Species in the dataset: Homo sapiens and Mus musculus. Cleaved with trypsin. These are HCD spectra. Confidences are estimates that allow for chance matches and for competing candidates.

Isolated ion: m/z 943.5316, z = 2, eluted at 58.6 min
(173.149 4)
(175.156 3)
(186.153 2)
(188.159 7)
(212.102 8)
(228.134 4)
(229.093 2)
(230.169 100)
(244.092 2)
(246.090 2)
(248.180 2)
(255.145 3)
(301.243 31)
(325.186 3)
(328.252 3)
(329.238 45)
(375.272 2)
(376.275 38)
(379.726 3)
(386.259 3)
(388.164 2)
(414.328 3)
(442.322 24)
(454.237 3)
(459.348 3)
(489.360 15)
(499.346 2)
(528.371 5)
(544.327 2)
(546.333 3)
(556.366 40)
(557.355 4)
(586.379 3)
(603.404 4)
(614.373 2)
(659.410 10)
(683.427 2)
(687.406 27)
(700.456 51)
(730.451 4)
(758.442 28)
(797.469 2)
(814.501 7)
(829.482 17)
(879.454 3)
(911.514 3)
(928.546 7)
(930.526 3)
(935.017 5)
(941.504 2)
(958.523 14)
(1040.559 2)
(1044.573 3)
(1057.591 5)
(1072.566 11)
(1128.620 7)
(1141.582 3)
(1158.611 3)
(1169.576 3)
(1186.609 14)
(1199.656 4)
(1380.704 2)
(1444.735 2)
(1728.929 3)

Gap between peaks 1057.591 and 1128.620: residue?
The separation is 71.029, consistent with alanine (A) at residue mass 71.037.

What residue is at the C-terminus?
That is lysine (K).

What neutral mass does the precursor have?
1885.049 Da, from (m/z − 1.00728) × 2.

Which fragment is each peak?
internal NP 212.10; internal LN 228.13; internal NN 229.09; tag ion 230.17; internal EN 244.09; internal NM 246.09; a1 301.24; internal PNI 325.19; b1 329.24; y1 376.28; internal NMAA 388.16; a2 414.33; b2 442.32; y2 489.36; a3 528.37; b3 556.37; y3-NH3 586.38; y3 603.40; a4 659.41; y4-NH3 683.43; b4 687.41; y4 700.46; a5 730.45; b5 758.44; y5-NH3 797.47; y5 814.50; b6 829.48; y6-NH3 911.51; y6 928.55; a7 930.53; precursor-NH3²⁺ 935.02; b7-NH3 941.50; b7 958.52; y7-NH3 1040.56; a8 1044.57; y7 1057.59; b8 1072.57; y8 1128.62; a9 1158.61; b9-NH3 1169.58; b9 1186.61; y9 1199.66; y11 1444.74

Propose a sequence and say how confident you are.
(tmt)-VLNMAAENNPNIK(tmt) [99%]

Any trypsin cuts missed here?
There are none.

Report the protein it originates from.
Neurexin-3 (NRXN3, Q9Y4C0, Homo sapiens), residues 1243 to 1255; it is shared, with other genes numbering 2.